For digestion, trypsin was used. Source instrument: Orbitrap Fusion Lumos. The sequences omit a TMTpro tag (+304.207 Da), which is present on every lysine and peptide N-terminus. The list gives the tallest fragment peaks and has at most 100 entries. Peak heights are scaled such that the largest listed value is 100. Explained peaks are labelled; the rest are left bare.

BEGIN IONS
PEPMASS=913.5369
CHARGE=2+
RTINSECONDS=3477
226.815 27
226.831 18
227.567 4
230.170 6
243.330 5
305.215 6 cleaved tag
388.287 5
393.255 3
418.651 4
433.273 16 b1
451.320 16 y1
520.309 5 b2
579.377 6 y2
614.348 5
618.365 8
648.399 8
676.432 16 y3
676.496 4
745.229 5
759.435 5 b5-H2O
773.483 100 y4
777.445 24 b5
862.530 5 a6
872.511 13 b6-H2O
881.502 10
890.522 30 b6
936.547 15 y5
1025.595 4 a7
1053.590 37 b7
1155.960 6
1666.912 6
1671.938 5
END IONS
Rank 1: QSGVTIYPPQK, probability 0.99
Modified residues: only the fixed ones
Molecular formula: C71[13C]14H138N16[15N]4O23
Calculated mass: 1825.0595 Da
Error: -0.1 ppm
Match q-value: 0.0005
Measured neutral mass: 1825.059 Da
Order taken from the database: G3-T5